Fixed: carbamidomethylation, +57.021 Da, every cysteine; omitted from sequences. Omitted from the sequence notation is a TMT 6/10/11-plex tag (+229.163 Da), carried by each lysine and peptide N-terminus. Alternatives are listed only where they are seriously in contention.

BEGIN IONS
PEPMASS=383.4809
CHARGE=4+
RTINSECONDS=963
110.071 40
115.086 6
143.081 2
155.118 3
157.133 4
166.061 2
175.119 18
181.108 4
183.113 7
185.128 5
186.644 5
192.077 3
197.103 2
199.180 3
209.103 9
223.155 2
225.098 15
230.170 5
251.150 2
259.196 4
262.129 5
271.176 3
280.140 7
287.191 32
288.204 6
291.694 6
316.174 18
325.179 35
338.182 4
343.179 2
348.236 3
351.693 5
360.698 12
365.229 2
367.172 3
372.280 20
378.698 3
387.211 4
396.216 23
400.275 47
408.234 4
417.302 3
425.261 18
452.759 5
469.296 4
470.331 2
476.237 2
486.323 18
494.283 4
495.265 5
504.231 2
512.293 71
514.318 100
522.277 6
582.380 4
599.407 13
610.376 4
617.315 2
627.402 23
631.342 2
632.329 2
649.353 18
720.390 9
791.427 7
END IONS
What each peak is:
- 110.071: imm H
- 115.086: internal AA-CO
- 143.081: internal AA
- 157.133: internal IA-CO
- 175.119: y1
- 181.108: internal AH-CO
- 185.128: internal IA
- 197.103: internal HS-CO
- 209.103: internal AH
- 223.155: internal HI-CO
- 225.098: internal HS
- 230.170: cleaved tag
- 251.150: internal HI
- 259.196: a1
- 271.176: y2-NH3
- 280.140: internal AAH
- 287.191: b1
- 288.204: y2
- 316.174: y5-H2O 2+
- 325.179: y5 2+
- 338.182: internal SHI
- 351.693: y6-H2O 2+
- 360.698: y6 2+
- 367.172: internal AAHS
- 372.280: a2
- 387.211: y7-H2O 2+
- 396.216: y7 2+
- 400.275: b2
- 408.234: y3-NH3
- 425.261: y3
- 452.759: y8 2+
- 486.323: a3
- 494.283: y4-H2O
- 495.265: y4-NH3
- 512.293: y4
- 514.318: b3
- 599.407: a4
- 610.376: b4-NH3
- 627.402: b4
- 631.342: y5-H2O
- 632.329: y5-NH3
- 649.353: y5
- 720.390: y6
- 791.427: y7
Suggested sequence: GLNLIAAHSHIR
Conf.: 99%
Modifications: only the fixed ones; Precursor mass error: -3.2 ppm; Share of listed intensity explained: 90%; From protein: RuvB-like helicase (CTHT_0006170, G0RYC2); Location: 17-28; Organism: Chaetomium thermophilum; Observed mass: 1529.894 Da; Stretches of unproven order: none

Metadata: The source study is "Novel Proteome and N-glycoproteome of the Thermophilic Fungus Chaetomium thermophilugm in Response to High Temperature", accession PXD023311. Organism: Thermochaetoides thermophila. Sample details: strain: CGMCC 3.17990; material: mycelium; medium: CCM medium; time: 3 days growth; temperature: 30, 50 and 55 °C mixed in one TMT set; fraction: 18. For digestion, trypsin was used. Acquisition details: instrument Q Exactive Plus, fragmentation HCD.